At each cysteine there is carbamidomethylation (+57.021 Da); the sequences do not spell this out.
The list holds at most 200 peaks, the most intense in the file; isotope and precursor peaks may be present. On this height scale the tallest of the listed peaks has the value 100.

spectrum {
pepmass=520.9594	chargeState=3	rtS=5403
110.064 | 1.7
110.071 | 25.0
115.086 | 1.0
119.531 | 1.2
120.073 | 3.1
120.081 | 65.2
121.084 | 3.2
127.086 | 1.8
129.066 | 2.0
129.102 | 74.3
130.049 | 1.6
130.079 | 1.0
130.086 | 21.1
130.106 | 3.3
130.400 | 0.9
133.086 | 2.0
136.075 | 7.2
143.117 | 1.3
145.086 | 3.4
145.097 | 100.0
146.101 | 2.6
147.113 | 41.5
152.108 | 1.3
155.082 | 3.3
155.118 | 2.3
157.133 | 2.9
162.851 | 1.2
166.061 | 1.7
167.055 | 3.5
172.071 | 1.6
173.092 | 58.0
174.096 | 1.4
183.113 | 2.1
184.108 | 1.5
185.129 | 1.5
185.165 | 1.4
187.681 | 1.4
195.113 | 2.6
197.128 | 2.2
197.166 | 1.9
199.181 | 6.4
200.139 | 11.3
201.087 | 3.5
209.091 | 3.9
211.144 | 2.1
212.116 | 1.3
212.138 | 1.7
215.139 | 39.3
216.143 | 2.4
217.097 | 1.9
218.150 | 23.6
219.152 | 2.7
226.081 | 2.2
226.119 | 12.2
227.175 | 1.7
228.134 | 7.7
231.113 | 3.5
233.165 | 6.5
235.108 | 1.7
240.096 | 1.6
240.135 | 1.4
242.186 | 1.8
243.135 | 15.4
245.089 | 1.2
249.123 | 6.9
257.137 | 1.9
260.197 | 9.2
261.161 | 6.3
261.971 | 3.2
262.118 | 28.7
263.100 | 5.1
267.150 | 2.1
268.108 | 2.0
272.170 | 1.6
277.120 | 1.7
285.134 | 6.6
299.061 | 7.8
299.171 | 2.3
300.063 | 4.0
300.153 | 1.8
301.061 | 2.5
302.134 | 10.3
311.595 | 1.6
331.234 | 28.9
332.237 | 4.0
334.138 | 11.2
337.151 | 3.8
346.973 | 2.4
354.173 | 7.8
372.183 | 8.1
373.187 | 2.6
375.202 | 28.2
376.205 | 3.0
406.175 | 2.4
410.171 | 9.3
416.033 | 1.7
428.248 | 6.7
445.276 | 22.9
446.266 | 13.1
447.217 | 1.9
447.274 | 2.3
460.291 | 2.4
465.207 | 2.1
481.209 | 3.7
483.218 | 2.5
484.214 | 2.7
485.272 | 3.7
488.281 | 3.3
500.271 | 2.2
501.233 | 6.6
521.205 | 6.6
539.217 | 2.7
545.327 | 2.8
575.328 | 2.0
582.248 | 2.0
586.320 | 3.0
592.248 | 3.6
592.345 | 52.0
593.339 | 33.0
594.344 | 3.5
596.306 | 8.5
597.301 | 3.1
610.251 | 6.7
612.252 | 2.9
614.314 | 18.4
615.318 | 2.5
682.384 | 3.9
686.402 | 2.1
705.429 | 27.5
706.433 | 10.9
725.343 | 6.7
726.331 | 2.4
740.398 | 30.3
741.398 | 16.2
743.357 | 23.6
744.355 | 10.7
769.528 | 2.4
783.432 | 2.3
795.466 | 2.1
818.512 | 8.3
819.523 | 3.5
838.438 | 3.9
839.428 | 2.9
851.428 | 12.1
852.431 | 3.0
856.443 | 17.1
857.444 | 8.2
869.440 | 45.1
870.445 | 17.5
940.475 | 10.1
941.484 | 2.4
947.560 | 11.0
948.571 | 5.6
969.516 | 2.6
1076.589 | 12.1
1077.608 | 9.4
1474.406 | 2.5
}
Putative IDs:
1. LENKEELLFNLAK: 0.99
Modified residues: none; Calculated monoisotopic mass: 1559.8559 Da; Share of listed intensity explained: 47%; Backbone bonds with an ion: 10 of 12; Precursor neutral mass: 1559.856 Da
Peak identities: {"129.102": "y1-18", "120.081": "imm F", "592.345": "y5", "147.113": "y1", "215.139": "a2", "331.234": "y3", "375.202": "internal LFN", "705.429": "y6", "743.357": "b6", "218.150": "y2", "445.276": "y4", "130.086": "y1-17", "614.314": "b5", "856.443": "b7", "243.135": "b2", "1076.589": "y9", "200.139": "y2-18", "947.560": "y8", "706.433": "y6+i", "744.355": "b6+i", "596.306": "b5-18", "818.512": "y7", "857.444": "b7+i", "372.183": "b6^2", "725.343": "b6-18", "428.248": "y4-17", "501.233": "internal ENKE", "948.571": "y8+i", "332.237": "y3+i", "838.438": "b7-18", "485.272": "b4", "819.523": "y7+i", "121.084": "imm F+i", "376.205": "internal LFN+i", "586.320": "a5", "219.152": "y2+i", "969.516": "b8", "615.318": "b5+i", "216.143": "a2+i", "726.331": "b6-17", "299.171": "internal NLA", "500.271": "internal KEEL"}
Looks chimeric with: TAEFFDALK (2+, m/z 521.27): b2 173.092, y2 260.197, b3 302.134, y6 740.398, y7 869.440, y8 940.475

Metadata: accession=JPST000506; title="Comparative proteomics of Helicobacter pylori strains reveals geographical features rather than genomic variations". The study profiles the whole proteomes of 7 Helicobacter pylori strains by LC-MS/MS. It searches the data against a non-redundant tryptic peptide database built from 52 sequenced H. pylori genomes, so that strains without a sequenced genome can also be analysed. Strains are clustered by proteome profile and compared with genome-based clustering, and phosphorylation sites are identified. The proteins were cleaved with trypsin.